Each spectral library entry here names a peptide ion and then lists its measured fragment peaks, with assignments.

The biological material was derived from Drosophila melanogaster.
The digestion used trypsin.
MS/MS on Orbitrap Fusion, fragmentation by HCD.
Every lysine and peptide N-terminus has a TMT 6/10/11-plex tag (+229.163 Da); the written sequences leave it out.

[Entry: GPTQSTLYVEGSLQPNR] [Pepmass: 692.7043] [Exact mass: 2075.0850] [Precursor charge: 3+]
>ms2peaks
120.081=218,136.076=408 "imm(Y)",
175.119=470 "y1",230.170=819 "whole tag",
248.181=205,249.124=100,
277.118=176,298.174=75,
315.259=103,330.109=89,
343.254=139,369.188=126 "y3-NH3",
376.276=446,383.208=100,
386.215=202 "y3",389.251=117,
443.141=107,473.329=129,
477.323=77,485.293=102 "b3",
504.277=115,505.318=157,
514.319=150,579.326=103,
589.315=195,605.383=83,
606.312=73,613.351=113 "b4",
615.316=999,619.305=158,
625.315=181,663.350=648,
675.425=159,678.361=296,
682.373=88 "b5-H2O",684.360=267,
684.854=836,689.313=140,
708.368=87,734.332=93,
771.412=227 "y7",774.348=126,
776.473=238,783.421=190 "b6-H2O",
801.433=226 "b6",801.503=215,
802.507=234,807.407=83,
807.448=156,831.386=562,
847.510=147,900.455=215 "y8",
914.516=210 "b7",999.524=97 "y9",
1029.496=75,1072.497=104,
1074.506=75,1078.582=88,
1163.589=83,1168.567=86,
1170.576=73,1183.619=149,
1211.624=88,1229.622=130
//
Posterior probability: 0.99

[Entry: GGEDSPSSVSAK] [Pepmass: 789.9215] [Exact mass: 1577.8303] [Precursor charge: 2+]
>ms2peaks
173.150=19,176.160=23,
186.153=24,188.160=33,
229.167=14,230.170=488 "whole tag",
254.113=16,259.196=27 "a1",
287.191=72 "b1",316.218=20 "a2",
344.213=52 "b2",376.275=286 "y1",
445.261=78 "a3",447.313=167 "y2",
473.255=139 "b3",490.282=28,
491.266=31,516.298=69,
516.332=18 "y3-H2O",534.345=350 "y3",
587.280=28,588.282=999 "b4",
633.413=96 "y4",647.320=68 "a5",
657.304=25 "b5-H2O",675.315=252 "b5",
720.445=95 "y5",747.404=21,
749.412=19,772.368=20 "b6",
774.918=51,780.918=142 "prec-H2O^2+",
807.477=55 "y6",831.405=32 "a7",
834.436=22,836.444=23,
841.390=15 "b7-H2O",859.400=72 "b7",
886.520=17 "y7-H2O",904.531=268 "y7",
918.437=53 "a8",928.421=65 "b8-H2O",
946.432=150 "b8",961.552=16,
973.552=29 "y8-H2O",991.562=341 "y8",
999.494=15,1017.505=63 "a9",
1027.490=42 "b9-H2O",1045.500=110 "b9",
1106.590=50 "y9",1114.522=29 "b10-H2O",
1132.532=71 "b10",1175.575=16 "a11",
1185.560=18 "b11-H2O",1203.570=44 "b11",
1221.581=31,1292.654=20 "y11",
1349.675=47,1403.698=28,
1405.706=26,1420.712=87,
1421.713=173,1423.719=178
//
Posterior probability: 0.99

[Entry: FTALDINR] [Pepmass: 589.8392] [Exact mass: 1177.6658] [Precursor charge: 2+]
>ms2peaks
120.081=92 "imm(F)",136.076=29,
158.092=88 "y1-NH3",175.119=525 "y1",
176.159=29,186.153=39,
188.159=54,201.123=38 "internal LD-CO",
228.134=28 "internal IN",229.118=44 "internal LD",
230.170=628 "whole tag",238.082=28,
255.108=65,271.176=34,
272.135=167 "y2-NH3",289.161=54 "y2",
300.155=28 "internal ALD",349.243=116 "a1",
368.192=33,376.275=98,
377.238=186 "b1",385.219=86 "y3-NH3",
401.202=47 "internal TALD",402.245=799 "y3",
429.265=46,450.291=30 "a2",
478.286=138 "b2",500.246=37 "y4-NH3",
508.260=28,517.272=53 "y4",
521.328=41 "a3",532.365=66,
549.323=302 "b3",567.826=48,
576.334=45,579.297=68,
580.833=53 "prec-H2O^2+",581.325=57 "prec-NH3^2+",
630.356=41 "y5",634.412=32 "a4",
662.407=182 "b4",663.366=38,
695.428=36,701.393=87 "y6",
705.449=34,726.332=77,
733.410=28,733.744=28,
734.078=32,734.413=34,
777.435=999 "b5",778.406=68,
802.441=193 "y7",890.516=63 "b6",
891.488=39,949.509=133,
1003.526=53,1004.567=36 "b7",
1005.540=45,1006.531=51,
1019.562=78,1020.553=286,
1021.549=498,1023.557=448
//
Posterior probability: 0.99